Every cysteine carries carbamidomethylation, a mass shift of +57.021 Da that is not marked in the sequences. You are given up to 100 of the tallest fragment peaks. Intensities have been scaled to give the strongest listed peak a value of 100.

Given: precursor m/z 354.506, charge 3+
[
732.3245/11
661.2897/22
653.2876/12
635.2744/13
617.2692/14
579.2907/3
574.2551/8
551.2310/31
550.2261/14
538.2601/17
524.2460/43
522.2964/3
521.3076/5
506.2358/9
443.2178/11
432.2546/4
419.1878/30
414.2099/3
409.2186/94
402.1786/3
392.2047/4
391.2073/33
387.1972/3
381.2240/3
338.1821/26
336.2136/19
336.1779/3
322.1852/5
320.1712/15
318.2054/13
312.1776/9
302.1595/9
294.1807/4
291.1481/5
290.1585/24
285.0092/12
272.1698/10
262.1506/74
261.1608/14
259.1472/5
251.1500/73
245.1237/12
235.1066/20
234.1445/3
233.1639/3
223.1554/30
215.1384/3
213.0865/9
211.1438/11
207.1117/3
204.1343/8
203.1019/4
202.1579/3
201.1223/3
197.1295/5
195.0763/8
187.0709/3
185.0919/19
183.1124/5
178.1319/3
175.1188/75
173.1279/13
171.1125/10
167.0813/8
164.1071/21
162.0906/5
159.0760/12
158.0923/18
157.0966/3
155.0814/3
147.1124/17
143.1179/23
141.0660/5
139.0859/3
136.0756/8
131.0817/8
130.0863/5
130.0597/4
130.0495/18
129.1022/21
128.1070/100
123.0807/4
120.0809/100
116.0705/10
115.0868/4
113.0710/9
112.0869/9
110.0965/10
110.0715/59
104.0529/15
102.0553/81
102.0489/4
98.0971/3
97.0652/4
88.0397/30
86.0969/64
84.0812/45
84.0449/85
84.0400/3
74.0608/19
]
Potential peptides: {"HLSAEDFSR": 0.99}
Molecular formula: C45H68N14O16; Calculated monoisotopic mass: 1060.4938 Da; Share of listed intensity explained: 58%; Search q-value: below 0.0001; Protein match: Dematin (Dmtn, Q9WV69); Location: 370-378; Protein's organism: Mus musculus; Neutral mass: 1060.496 Da; Order not fixed by the main ion series: H1-L2
Annotation: imm(F) 120.0809; b4 409.2186; imm(E-H2O) 84.0449; imm(E) 102.0553; y1 175.1188; y2 262.1506; b2 251.1500; imm(L/I) 86.0969; imm(H) 110.0715; y4 524.2460; b4-H2O 391.2073; imm(D) 88.0397; a2 223.1554; b3 338.1821; internal-FS 235.1066; y1-NH3 158.0923; b5 538.2601; b3-H2O 320.1712; b6-H2O 635.2744; internal-LS-CO 173.1279; internal-SA 159.0760; y2-NH3 245.1237; b6 653.2876; y4-H2O 506.2358; imm(R-NH3) 112.0869; internal-SA-CO 131.0817; internal-SA-H2O 141.0660; internal-LS-H2O 183.1124; internal-LS 201.1223; a4 381.2240; internal-FS-CO 207.1117

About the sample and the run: The sample material stems from Mus musculus. The proteins had been digested by trypsin. Measurements were performed with Q Exactive Plus as the instrument.